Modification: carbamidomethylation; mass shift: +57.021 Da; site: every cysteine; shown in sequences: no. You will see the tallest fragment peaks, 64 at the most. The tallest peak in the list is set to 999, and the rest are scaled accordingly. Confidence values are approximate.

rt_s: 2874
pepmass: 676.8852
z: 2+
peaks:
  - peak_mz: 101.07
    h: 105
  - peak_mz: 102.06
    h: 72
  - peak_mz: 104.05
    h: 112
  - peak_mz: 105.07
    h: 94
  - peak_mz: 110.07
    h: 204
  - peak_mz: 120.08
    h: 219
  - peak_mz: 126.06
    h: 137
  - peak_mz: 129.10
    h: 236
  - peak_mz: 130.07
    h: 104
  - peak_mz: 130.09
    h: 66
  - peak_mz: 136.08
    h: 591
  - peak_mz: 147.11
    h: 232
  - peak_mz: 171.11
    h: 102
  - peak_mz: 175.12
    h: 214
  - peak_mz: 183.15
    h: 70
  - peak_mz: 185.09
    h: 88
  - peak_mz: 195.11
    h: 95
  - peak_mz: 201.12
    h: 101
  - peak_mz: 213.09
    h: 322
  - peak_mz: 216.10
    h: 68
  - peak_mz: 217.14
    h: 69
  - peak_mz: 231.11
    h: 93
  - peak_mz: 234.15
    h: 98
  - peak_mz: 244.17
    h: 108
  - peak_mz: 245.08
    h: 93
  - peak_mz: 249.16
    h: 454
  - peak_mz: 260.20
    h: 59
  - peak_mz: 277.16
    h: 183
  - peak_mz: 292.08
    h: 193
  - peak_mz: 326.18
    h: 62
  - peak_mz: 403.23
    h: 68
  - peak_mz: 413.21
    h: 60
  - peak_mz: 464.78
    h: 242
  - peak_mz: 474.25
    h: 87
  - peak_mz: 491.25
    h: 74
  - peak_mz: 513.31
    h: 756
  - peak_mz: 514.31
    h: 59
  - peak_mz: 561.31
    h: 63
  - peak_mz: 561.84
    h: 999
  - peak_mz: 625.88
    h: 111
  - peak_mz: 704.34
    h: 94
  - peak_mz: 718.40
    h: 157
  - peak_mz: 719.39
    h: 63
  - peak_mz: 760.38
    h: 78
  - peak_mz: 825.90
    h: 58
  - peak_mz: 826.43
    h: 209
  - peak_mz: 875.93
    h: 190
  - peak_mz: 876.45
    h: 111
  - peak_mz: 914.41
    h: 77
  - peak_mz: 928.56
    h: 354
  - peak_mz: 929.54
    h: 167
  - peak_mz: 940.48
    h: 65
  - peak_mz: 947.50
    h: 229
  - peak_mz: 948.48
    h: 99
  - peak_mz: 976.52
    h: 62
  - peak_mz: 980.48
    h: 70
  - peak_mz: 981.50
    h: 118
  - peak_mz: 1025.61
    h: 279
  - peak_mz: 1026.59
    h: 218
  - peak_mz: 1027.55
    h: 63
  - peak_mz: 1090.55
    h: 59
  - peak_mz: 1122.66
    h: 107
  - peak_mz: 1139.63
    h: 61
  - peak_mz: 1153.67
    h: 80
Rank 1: ETPPPLASLNVSK
Certainty: 0.99
Mods: none; Precursor mass error: +15.6 ppm; Share of listed intensity explained: 37%; Bond coverage: 5 of 12; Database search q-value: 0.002; Protein match: Protein LSM12 (LSM12, Q3MHD2); Location: 74-86; Termini: one end was not made by the enzyme; Order not fixed by the main ion series: E1-T2, P5-V11
Peak annotations:
561.84	y_11^2+
513.31	y_10^2+
928.56	y_9
213.09	b_2-H2O
1025.61	y_10
464.78	y_9^2+
129.10	y_1-H2O
147.11	y_1
1122.66	y_11
234.15	y_2
102.06	a_1
130.09	y_1-NH3

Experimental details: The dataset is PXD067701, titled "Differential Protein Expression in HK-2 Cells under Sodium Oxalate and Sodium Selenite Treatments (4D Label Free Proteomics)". Sample species: Homo sapiens. Experimental condition: strain: HK-2; material: cells. Cleavage enzyme: trypsin. Precursors were fragmented using HCD; instrument: Q Exactive.